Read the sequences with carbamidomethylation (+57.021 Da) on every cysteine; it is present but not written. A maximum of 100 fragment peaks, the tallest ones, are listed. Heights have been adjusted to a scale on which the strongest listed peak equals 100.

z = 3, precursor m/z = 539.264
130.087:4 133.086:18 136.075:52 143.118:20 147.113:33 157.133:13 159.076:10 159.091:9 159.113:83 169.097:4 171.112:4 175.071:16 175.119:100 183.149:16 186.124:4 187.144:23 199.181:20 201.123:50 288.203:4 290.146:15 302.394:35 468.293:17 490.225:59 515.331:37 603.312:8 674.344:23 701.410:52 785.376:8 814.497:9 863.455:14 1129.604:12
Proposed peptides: {"DSPIQCIQAIAEN[Deamidated]R": 0.90}
Formula: C66H110N20O25S; Theoretical neutral mass: 1614.7672 Da; Bond coverage: 5 of 13; Taxon: Homo sapiens; Precursor neutral mass: 1614.770 Da; Residues the ladder does not order: D1-Q8, A11-E12
Fragment assignments:
175.119	y_1 +R
290.146	y_2 +N[Deamidated]
490.225	y_4 +AE
603.312	y_5 +I
674.344	y_6 +A
785.376	y_7-NH3
175.071	a_2

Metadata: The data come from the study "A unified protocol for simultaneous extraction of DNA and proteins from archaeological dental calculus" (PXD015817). The sample material stems from Homo sapiens. Conditions of this sample: material: archaeological dental calculus. Peptides were produced with trypsin as the protease. Spectra from Q Exactive.